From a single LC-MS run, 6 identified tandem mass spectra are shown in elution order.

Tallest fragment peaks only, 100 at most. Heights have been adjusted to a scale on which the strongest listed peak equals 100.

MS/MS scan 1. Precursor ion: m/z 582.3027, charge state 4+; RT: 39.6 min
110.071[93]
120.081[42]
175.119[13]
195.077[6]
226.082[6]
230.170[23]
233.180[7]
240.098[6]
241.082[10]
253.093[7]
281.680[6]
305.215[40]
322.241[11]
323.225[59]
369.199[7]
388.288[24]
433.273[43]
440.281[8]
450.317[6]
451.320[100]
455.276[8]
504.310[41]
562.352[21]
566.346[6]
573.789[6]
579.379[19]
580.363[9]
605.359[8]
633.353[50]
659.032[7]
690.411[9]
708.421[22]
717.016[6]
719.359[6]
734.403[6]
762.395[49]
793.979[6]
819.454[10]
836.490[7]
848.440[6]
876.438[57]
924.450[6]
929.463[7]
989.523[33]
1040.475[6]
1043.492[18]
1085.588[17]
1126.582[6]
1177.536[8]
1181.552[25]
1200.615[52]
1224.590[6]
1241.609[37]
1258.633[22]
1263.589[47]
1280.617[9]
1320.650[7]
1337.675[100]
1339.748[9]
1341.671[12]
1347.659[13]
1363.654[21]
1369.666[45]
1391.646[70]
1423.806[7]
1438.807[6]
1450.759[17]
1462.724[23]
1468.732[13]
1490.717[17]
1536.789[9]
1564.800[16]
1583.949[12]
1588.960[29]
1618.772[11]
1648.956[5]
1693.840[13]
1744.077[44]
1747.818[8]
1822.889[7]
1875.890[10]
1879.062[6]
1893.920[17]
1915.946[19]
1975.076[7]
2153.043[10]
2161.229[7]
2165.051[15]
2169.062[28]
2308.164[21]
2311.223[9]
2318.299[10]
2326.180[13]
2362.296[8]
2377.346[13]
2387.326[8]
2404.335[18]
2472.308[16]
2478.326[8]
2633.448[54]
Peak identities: 451.320 = y1, 579.379 = y2, 708.421 = y3, 1200.615 = y7, 1337.675 = y8, 1450.759 = y9, 1564.800 = y10, 1693.840 = y11, 1822.889 = y12, 1893.920 = y13, 433.273 = b1, 504.310 = b2, 633.353 = b3, 762.395 = b4, 876.438 = b5, 989.523 = b6, 1126.582 = b7, 1263.589 = b8, 1391.646 = b9, 1490.717 = b10, 1618.772 = b11, 1747.818 = b12, 1875.890 = b13, 562.352 = y2-NH3, 281.680 = y2-NH3++, 690.411 = y3-H2O, 819.454 = y4-NH3, 1320.650 = y8-NH3, 605.359 = a3, 734.403 = a4, 848.440 = a5, 1363.654 = a9, 1462.724 = a10, 2326.180 = prec, 110.071 = imm. H, 305.215 = tag ion
Leading candidate: [TMTpro]-QAEENLHDQVQEQK[TMTpro] and a sodium ion in place of a proton (+21.982 Da), position not fixed by the fragments
Reliability: fairly confident

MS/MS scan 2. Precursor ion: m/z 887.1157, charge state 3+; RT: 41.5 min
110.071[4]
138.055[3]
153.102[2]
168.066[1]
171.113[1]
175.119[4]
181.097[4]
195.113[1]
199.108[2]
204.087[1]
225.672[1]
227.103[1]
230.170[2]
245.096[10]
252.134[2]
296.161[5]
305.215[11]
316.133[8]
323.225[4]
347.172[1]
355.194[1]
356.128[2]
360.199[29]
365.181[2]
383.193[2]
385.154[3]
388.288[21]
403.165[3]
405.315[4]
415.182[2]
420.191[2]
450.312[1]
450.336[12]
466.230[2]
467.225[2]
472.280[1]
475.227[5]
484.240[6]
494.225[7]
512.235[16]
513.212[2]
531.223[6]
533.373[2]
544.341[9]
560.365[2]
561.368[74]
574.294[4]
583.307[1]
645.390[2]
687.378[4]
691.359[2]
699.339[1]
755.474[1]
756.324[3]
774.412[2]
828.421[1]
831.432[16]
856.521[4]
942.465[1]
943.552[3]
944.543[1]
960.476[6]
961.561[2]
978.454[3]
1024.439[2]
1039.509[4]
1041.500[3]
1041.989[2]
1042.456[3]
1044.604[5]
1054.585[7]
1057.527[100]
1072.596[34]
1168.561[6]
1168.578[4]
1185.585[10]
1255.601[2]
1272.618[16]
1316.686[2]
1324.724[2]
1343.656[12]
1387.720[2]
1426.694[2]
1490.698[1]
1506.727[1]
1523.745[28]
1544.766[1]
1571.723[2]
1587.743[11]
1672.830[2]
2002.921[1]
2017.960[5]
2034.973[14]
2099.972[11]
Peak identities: 175.119 = y1, 360.199 = y3, 475.227 = y4, 574.294 = y5, 687.378 = y6, 774.412 = y7, 831.432 = y8, 960.476 = y9, 1057.527 = y10, 1185.585 = y11, 1272.618 = y12, 1343.656 = y13, 1490.698 = y14, 1587.743 = y15, 561.368 = b2, 755.474 = b4, 856.521 = b5, 943.552 = b6, 472.280 = b6++, 1072.596 = b7, 1316.686 = b9, 1387.720 = b10, 942.465 = y9-H2O, 1039.509 = y10-H2O, 1168.561 = y11-NH3, 1255.601 = y12-NH3, 1426.694 = y14-CH4SO, 1523.745 = y15-CH4SO, 2034.973 = y20-CH4SO, 544.341 = b2-NH3, 1054.585 = b7-H2O, 405.315 = a1, 533.373 = a2, 1044.604 = a7, 171.113 = int. PT-CO, 181.097 = int. PT-H2O, 195.113 = int. PP, 199.108 = int. PT, 227.103 = int. EP, 245.096 = int. PM[Oxidation], 296.161 = int. PPT, 316.133 = int. PM[Oxidation]A, 383.193 = int. PPTS, 403.165 = int. PM[Oxidation]AS, 415.182 = int. PTSE, 484.240 = int. PEGSL, 512.235 = int. PPTSE, 531.223 = int. PM[Oxidation]ASQ, 583.307 = int. PEGSLV, 305.215 = tag ion
Leading candidate: K[TMTpro]QPPTSEPM[Oxidation]ASQPEGSLVDGQR
Reliability: fairly confident
Close rivals: K[TMTpro]QPPTSEP[Oxidation]MASQPEGSLVDGQR [doubtful]
Too few site-determining ions to place the modification firmly.
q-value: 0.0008
Order not shown by the fragments: K1-Q2, G20-Q21

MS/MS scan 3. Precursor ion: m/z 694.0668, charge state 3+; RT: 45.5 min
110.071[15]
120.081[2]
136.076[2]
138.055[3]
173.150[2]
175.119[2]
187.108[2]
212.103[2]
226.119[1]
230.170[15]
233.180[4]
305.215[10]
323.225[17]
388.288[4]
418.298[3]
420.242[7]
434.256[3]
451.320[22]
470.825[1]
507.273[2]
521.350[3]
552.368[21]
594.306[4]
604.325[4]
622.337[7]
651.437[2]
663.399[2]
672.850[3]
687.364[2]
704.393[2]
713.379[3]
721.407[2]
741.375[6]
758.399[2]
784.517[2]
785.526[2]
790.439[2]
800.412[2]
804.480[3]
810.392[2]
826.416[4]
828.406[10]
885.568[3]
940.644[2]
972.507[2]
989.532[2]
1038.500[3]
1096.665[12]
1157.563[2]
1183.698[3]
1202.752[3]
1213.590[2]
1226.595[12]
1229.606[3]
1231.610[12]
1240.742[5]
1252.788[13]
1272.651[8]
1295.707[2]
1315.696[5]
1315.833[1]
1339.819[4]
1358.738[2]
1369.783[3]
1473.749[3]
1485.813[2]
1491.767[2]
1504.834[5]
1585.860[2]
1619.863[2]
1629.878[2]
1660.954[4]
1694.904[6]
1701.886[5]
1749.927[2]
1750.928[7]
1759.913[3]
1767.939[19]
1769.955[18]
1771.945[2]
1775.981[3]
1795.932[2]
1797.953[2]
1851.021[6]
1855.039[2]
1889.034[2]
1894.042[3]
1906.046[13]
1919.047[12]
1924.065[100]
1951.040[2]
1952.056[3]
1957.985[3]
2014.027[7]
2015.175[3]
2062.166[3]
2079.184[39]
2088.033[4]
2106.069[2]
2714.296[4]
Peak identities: 451.320 = y1, 940.644 = y3, 470.825 = y3++, 521.350 = y4++, 1252.788 = y6, 1339.819 = y7, 1660.954 = y10, 420.242 = b1, 507.273 = b2, 594.306 = b3, 741.375 = b4, 828.406 = b5, 1629.878 = b10, 810.392 = b5-H2O, 713.379 = a4, 800.412 = a5, 120.081 = imm. F, 305.215 = tag ion
Leading candidate: [TMTpro]-DSSFSPNTGK[TMTpro]K[TMTpro]
Reliability: fairly confident
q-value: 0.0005
Cleavage: one end was not made by the enzyme
Order not shown by the fragments: P6-N7, G9-K10

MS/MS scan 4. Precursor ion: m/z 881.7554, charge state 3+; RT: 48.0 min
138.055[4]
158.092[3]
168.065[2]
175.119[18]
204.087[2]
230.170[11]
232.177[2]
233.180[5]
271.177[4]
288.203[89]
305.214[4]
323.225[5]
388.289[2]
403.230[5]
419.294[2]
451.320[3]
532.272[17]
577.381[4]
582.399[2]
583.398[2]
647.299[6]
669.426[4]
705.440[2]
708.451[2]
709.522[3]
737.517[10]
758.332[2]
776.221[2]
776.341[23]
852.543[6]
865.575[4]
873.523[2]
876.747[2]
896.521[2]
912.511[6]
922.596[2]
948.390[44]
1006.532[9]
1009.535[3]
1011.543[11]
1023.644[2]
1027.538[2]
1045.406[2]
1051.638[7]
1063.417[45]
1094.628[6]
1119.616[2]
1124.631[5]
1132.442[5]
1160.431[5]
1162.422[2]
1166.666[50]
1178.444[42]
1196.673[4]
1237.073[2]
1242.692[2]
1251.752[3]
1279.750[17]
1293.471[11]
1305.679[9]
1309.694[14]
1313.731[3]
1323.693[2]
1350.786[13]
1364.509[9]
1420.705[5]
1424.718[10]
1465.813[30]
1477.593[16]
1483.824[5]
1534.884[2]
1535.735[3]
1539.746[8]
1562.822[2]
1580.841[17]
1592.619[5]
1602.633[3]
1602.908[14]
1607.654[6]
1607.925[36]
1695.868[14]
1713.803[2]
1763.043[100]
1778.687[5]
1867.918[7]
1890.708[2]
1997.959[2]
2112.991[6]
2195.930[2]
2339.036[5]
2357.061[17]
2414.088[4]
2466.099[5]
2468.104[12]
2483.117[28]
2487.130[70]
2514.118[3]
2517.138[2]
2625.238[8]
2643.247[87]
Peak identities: 175.119 = y1, 288.203 = y2, 403.230 = y3, 532.272 = y4, 647.299 = y5, 776.341 = y6, 948.390 = y8, 1063.417 = y9, 1178.444 = y10, 1293.471 = y11, 1364.509 = y12, 1477.593 = y13, 1592.619 = y14, 1778.687 = y16, 737.517 = b1, 865.575 = b2, 922.596 = b3, 1051.638 = b4, 1166.666 = b5, 1279.750 = b6, 1350.786 = b7, 1465.813 = b8, 1580.841 = b9, 1695.868 = b10, 1867.918 = b12, 158.092 = y1-NH3, 271.177 = y2-NH3, 758.332 = y6-H2O, 1045.406 = y9-H2O, 1160.431 = y10-H2O, 1562.822 = b9-H2O, 2339.036 = b16-NH3, 709.522 = a1, 1023.644 = a4, 1251.752 = a6, 2643.247 = prec, 305.214 = tag ion
Leading candidate: [TMTpro]-K[TMTpro]QGEDLADN[Deamidated]DGDEDEDIR
Reliability: confident
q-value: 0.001
Order not shown by the fragments: G11-D12

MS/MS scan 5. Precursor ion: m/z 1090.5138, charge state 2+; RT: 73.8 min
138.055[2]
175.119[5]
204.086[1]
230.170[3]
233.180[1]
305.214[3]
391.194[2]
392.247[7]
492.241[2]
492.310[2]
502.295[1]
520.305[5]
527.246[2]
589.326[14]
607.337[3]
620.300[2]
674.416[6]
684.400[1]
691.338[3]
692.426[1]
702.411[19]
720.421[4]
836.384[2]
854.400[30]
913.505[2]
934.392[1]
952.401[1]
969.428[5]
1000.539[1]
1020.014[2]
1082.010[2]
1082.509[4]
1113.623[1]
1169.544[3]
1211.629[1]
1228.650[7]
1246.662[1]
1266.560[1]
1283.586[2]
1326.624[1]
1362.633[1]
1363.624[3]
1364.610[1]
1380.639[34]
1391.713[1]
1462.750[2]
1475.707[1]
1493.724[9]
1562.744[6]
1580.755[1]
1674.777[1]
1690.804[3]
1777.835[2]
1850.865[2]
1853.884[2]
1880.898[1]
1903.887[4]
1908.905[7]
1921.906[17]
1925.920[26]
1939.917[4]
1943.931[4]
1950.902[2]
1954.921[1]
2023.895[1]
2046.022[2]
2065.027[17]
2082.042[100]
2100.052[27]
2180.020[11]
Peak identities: 175.119 = y1, 391.194 = y3, 492.241 = y4, 620.300 = y5, 691.338 = y6, 854.400 = y7, 969.428 = y8, 1082.509 = y9, 1169.544 = y10, 1283.586 = y11, 1380.639 = y12, 1493.724 = y13, 392.247 = b1, 520.305 = b2, 1326.624 = b9, 836.384 = y7-H2O, 952.401 = y8-NH3, 1266.560 = y11-NH3, 1362.633 = y12-H2O, 1363.624 = y12-NH3, 1475.707 = y13-H2O, 1562.744 = y14-H3PO4, 1690.804 = y15-H3PO4, 502.295 = b2-H2O, 589.326 = b3-H3PO4, 702.411 = b4-H3PO4, 913.505 = b6-H3PO4, 1000.539 = b7-H3PO4, 1113.623 = b8-H3PO4, 1228.650 = b9-H3PO4, 1391.713 = b10-H3PO4, 1462.750 = b11-H3PO4, 492.310 = a2, 1082.010 = prec-NH3++, 2180.020 = prec, 527.246 = int. PNSLD, 305.214 = tag ion
Leading candidate: [TMTpro]-SQS[Phospho]LPNSLDYAQTSER
Reliability: confident
Order not shown by the fragments: S14-E15

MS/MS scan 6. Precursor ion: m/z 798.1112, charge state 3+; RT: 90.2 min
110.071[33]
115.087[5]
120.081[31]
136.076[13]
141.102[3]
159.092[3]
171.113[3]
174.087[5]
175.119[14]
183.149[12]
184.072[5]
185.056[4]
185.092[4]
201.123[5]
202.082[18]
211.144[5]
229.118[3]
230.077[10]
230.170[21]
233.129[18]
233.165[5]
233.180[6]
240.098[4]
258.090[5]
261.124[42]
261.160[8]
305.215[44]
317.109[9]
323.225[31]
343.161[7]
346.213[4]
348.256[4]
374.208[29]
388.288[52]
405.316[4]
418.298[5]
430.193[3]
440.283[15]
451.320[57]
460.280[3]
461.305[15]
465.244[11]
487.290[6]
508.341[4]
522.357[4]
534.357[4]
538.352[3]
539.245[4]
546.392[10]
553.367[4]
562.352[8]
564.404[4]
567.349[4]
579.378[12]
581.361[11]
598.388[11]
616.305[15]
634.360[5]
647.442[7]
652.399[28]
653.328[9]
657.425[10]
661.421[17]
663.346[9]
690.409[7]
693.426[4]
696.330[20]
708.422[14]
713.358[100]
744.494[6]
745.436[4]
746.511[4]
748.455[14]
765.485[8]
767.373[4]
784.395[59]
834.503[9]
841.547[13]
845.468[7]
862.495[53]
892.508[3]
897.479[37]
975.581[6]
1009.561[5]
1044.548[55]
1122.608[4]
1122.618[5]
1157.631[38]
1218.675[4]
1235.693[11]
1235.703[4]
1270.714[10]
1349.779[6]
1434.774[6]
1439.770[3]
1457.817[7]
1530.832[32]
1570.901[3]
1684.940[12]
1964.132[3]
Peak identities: 175.119 = y1, 616.305 = y5, 713.358 = y6, 784.395 = y7, 897.479 = y8, 1044.548 = y9, 1157.631 = y10, 1270.714 = y11, 1530.832 = y13, 202.082 = b2, 317.109 = b3, 430.193 = b4, 862.495 = b5, 1122.608 = b7, 1235.693 = b8, 696.330 = y6-NH3, 767.373 = y7-NH3, 184.072 = b2-H2O, 185.056 = b2-NH3, 845.468 = b5-NH3, 1218.675 = b8-NH3, 174.087 = a2, 834.503 = a5, 185.092 = int. PS, 201.123 = int. DL-CO, 229.118 = int. DL, 233.129 = int. PY-CO, 233.165 = int. IF-CO, 261.124 = int. PY, 261.160 = int. IF, 374.208 = int. PYI, 487.290 = int. PYII, 539.245 = int. PPSQE, 546.392 = int. LK[TMTpro], 634.360 = int. PYIIF, 661.421 = int. DLK[TMTpro], 693.426 = int. K[TMTpro]PY, 748.455 = int. SDLK[TMTpro], 120.081 = imm. F, 136.076 = imm. Y, 305.215 = tag ion
Leading candidate: NSDLK[TMTpro]PYIIFIAPPSQER
Reliability: confident
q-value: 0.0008
Order not shown by the fragments: N1-S2, P6-Y7, P14-E17

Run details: The sample originates from Rattus norvegicus. The sample: material: hippocampus; time: young adult (8 weeks old at start); tmt mix: ethanol gavage and water gavage rats; fraction: 9. Protein cleavage by trypsin. Instrument: Q Exactive HF.